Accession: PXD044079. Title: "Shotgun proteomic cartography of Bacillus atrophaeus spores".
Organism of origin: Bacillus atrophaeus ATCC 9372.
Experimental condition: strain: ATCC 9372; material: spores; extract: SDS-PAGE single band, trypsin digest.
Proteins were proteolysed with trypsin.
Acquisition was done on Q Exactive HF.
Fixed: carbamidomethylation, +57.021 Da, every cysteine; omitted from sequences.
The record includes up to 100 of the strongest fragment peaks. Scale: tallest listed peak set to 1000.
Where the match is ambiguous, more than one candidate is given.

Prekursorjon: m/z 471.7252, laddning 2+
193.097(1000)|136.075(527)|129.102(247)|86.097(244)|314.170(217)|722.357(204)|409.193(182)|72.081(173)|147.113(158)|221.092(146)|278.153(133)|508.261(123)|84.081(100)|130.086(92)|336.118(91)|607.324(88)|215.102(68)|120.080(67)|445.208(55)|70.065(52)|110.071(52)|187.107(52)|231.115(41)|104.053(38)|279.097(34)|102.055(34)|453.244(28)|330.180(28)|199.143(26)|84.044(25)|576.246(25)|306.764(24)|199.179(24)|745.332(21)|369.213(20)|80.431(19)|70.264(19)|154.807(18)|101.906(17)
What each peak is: 147.113 -> y1 +K | 278.153 -> y2 +M | 409.193 -> y3 +M | 508.261 -> y4 +V | 607.324 -> y5 +V | 722.357 -> y6 +D | 221.092 -> b2 +GY | 336.118 -> b3 +D | 129.102 -> y1-H2O | 130.086 -> y1-NH3 | 193.097 -> a2 | 187.107 -> internal DV-CO | 199.143 -> internal VV | 215.102 -> internal DV | 231.115 -> internal VM | 279.097 -> internal YD | 314.170 -> internal DVV | 445.208 -> internal DVVM | 72.081 -> immonium V | 84.081 -> immonium K-NH3 | 104.053 -> immonium M | 136.075 -> immonium Y
Peptide: GYDVVMMK (high)
Elemental formula: C41H67N9O12S2
Protein's organism: Bacillus atrophaeus
Precursor neutral mass: 941.436 Da